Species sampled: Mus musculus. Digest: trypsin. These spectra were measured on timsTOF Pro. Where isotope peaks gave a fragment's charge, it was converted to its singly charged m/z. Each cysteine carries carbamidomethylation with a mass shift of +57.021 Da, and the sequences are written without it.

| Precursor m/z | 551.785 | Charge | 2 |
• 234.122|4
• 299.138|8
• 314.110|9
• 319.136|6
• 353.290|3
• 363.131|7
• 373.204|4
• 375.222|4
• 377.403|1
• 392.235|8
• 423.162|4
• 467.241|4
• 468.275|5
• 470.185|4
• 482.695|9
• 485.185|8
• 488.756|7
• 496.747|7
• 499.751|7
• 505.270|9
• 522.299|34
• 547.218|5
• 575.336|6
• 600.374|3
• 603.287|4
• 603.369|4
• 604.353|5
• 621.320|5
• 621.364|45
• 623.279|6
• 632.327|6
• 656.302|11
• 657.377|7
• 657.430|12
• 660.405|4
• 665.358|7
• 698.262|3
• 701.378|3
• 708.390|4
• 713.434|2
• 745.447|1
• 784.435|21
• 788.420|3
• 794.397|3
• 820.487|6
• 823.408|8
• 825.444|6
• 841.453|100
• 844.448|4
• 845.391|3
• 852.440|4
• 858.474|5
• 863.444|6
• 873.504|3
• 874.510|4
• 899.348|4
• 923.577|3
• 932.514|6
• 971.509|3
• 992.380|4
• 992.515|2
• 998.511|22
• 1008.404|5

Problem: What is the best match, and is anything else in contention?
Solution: NFGYVFLSR (0.98)

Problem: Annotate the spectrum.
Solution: 234.122 a2, 319.136 b3, 505.270 y4-17, 522.299 y4, 603.369 y5-18, 604.353 y5-17, 621.364 y5, 784.435 y6, 823.408 b7-18, 841.453 y7, 971.509 y8-17

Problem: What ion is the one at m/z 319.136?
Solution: It is b3 at m/z 319.136: the first 3 residues (NFG), charge 1+.

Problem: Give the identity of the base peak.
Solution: m/z 841.453 is labelled y7, which refers to the last 7 residues (GYVFLSR), charge 1+.